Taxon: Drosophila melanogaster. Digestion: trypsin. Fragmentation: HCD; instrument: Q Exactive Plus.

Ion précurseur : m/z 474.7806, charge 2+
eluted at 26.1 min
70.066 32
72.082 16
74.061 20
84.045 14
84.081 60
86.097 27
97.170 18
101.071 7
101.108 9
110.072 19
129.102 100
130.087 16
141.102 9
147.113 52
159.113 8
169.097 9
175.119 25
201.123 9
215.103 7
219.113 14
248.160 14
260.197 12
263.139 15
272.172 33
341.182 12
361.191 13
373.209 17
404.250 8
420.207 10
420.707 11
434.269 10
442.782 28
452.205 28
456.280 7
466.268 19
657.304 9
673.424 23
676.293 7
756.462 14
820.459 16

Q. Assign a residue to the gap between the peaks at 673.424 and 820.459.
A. The gap is 147.035, which matches methionine (M) with oxidation, residue mass 147.035.

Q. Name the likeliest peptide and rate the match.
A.
1. KM[Oxidation]VAVGVTK, 0.99

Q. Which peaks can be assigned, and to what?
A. 72.082 is imm(V); 74.061 is imm(T); 84.081 is imm(K-NH3); 101.108 is a1; 129.102 is y1-H2O; 130.087 is y1-NH3; 147.113 is y1; 248.160 is y2; 404.250 is y4; 442.782 is p-CH4SO++; 466.268 is p-NH3++; 673.424 is y7; 756.462 is y8-CH4SO; 820.459 is y8

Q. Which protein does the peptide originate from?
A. Exportin-2 (Cse1, Q9XZU1), residues 843 to 851.

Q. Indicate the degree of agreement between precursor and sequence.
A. A theoretical m/z of 474.7810 puts the error at -0.8 ppm.

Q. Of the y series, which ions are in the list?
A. y1, y2, y4, y7 and y8.